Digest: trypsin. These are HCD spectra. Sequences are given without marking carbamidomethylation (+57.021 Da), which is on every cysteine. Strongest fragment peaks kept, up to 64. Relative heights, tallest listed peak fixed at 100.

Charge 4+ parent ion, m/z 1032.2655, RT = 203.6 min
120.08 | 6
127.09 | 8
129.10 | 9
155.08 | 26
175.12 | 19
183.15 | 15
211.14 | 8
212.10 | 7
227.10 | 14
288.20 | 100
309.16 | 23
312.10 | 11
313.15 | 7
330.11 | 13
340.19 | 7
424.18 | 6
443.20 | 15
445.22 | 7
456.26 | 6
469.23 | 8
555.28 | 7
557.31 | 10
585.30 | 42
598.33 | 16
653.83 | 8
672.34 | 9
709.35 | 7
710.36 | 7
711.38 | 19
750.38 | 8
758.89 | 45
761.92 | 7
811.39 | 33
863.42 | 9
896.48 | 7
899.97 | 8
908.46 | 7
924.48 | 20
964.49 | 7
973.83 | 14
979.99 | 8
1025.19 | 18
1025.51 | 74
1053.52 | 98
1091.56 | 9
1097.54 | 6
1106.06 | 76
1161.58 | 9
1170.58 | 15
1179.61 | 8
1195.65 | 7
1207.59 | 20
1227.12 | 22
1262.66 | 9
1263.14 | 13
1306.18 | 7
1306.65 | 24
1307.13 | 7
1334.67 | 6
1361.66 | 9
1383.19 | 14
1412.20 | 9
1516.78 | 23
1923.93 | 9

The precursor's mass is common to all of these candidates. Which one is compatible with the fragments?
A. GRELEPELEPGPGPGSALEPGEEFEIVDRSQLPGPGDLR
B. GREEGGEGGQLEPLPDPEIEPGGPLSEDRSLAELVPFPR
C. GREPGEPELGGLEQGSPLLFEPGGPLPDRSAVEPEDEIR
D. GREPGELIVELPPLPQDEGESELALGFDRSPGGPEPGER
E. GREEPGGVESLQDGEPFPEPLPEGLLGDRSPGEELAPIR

A.

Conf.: 0.99
Interpreted peaks: 120.08 [Imm-F] | 127.09 [internal-PG-CO] | 155.08 [internal-PG] | 175.12 [y1] | 183.15 [internal-LP-CO] | 211.14 [internal-LP] | 212.10 [internal-GPG] | 227.10 [internal-EP] | 288.20 [y2] | 309.16 [internal-PGPG] | 313.15 [internal-PGSA] | 340.19 [internal-LEP] | 424.18 [internal-PGPGD] | 456.26 [b4] | 469.23 [internal-ELEP] | 555.28 [internal-PGSALE] | 557.31 [y5] | 585.30 [b5] | 598.33 [y11++] | 672.34 [b13-H2O++] | 711.38 [y7] | 761.92 [y14++] | 811.39 [b7] | 896.48 [a8] | 899.97 [y16++] | 924.48 [b8] | 964.49 [y17++] | 973.83 [y28+++] | 1025.19 [y30+++] | 1053.52 [b9] | 1097.54 [y20-NH3++] | 1106.06 [y20++] | 1161.58 [y21-H2O++] | 1170.58 [y21++] | 1179.61 [a11] | 1195.65 [y11] | 1207.59 [b11] | 1227.12 [y22++] | 1334.67 [y25++] | 1361.66 [b13] | 1383.19 [y26++]